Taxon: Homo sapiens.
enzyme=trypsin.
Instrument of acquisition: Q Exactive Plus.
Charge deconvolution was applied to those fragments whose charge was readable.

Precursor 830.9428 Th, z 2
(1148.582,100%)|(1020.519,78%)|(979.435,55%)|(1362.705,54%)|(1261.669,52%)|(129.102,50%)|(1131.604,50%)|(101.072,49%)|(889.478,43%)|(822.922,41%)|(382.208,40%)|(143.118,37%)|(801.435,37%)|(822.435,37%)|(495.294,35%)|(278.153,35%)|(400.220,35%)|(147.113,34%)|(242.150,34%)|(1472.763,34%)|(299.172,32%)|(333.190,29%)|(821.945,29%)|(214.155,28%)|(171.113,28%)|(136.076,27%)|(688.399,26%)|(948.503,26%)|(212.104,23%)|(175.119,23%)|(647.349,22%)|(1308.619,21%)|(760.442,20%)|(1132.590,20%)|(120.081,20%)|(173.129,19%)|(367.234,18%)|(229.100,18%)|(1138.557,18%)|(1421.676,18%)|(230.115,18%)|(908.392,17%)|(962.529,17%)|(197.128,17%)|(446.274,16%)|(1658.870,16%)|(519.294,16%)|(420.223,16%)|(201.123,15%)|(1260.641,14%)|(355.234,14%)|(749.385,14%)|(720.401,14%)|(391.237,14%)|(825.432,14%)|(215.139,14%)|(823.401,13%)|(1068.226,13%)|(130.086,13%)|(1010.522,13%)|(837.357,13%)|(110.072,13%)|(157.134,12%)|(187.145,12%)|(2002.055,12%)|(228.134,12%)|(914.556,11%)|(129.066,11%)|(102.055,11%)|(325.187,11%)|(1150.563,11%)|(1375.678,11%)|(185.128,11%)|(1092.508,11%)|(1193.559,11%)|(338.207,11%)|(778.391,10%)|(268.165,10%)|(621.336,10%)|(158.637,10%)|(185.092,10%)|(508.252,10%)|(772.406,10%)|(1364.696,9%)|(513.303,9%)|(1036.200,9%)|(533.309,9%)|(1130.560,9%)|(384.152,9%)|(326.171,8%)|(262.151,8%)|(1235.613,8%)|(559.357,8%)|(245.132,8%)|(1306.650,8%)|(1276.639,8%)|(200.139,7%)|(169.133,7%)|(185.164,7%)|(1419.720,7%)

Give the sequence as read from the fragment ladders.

Precursor at m/z 830.9428 and 2+, hence neutral mass 1659.871 Da.

y ladder, starting at 19.018 for water plus a proton, read from the C-terminus:
y1 147.113: +128.095 = K
y2 278.153: +131.040 = M
y3 391.237: +113.084 = L/I
y4 519.294: +128.057 = Q
y5 647.349: +128.055 = Q
y6 760.442: +113.093 = L/I
y7 889.478: +129.036 = E
y8 1020.519: +131.041 = M
y9 1148.582: +128.063 = Q
y10 1261.669: +113.087 = L/I
y11 1362.705: +101.036 = T
Between the last y ion and the whole peptide (MH+): 298.17 = an unassigned stretch

b ladder as read from the N-terminus, with a proton (1.007) as the base:
b2 171.113: +170.106 = perhaps A + V, or G + L/I (order unknown)
b3 299.172: +128.059 = Q
b4 400.220: +101.048 = T
b5 513.303: +113.083 = L/I
b7 772.406: +259.103 = perhaps C(+57.02) + V, or M + Q (order unknown)

Together the steps give [170.106 Da]QTLQMELQQLMK, with each open stretch written as its mass. Mass does not tell L from I, so L stands for either.

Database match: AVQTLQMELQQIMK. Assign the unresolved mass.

170.106 Da is AV, whose residues add up to 170.106.
Peptide mass: 1659.869 Da (calculated).

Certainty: 99%
Ion assignments: 101.072 -> immonium Q, 102.055 -> immonium E, 129.102 -> y1-H2O, 130.086 -> y1-NH3, 143.118 -> a2, 147.113 -> y1, 171.113 -> b2, 278.153 -> y2, 299.172 -> b3, 382.208 -> b4-H2O, 391.237 -> y3, 400.220 -> b4, 495.294 -> b5-H2O, 513.303 -> b5, 519.294 -> y4, 647.349 -> y5, 760.442 -> y6, 772.406 -> b7, 821.945 -> p-H2O^2, 822.435 -> p-NH3^2, 889.478 -> y7, 1020.519 -> y8, 1130.560 -> y9-H2O, 1148.582 -> y9, 1261.669 -> y10, 1362.705 -> y11, 1472.763 -> y12-H2O